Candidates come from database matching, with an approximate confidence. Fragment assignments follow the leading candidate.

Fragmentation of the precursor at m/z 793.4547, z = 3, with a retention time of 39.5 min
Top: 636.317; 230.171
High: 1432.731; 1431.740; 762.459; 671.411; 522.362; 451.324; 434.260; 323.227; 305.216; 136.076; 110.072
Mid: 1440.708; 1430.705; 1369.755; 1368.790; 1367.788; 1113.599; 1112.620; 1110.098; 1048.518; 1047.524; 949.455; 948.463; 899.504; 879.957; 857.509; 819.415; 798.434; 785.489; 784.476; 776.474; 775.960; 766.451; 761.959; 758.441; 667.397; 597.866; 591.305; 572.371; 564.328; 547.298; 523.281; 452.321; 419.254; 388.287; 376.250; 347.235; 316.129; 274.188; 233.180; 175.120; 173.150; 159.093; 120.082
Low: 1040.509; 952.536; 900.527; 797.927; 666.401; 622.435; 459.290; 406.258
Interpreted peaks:
* 136.076 = immonium Y
* 305.216 = whole tag
* 419.254 = b1
* 451.324 = y1
* 522.362 = y2
* 591.305 = b3
* 666.401 = y6^2
* 784.476 = y4
* 797.927 = b9^2
* 819.415 = b5
* 899.504 = y5
* 948.463 = b6
* 1047.524 = b7
* 1048.518 = b7 isotope
Top candidate: (+304.21)-NGDLDEVK(+304.21)DYVAK(+304.21) - high, 99%
Modified residues: a TMTpro tag on the N-terminus, a TMTpro tag on K8 and a TMTpro tag on K13
Calculated mass: 2377.3311 Da
Precursor error: +4.7 ppm
Intensity explained: 23%
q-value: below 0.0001
Species: Mus musculus
Residues whose order the peaks leave open: G2-D3, L4-D5, Y10-V11

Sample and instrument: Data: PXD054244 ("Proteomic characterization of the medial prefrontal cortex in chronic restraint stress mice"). The analysed material came from Mus musculus. Sample conditions: material: medial prefrontal cortex. enzyme=trypsin. The mass spectrometer was Orbitrap Fusion Lumos.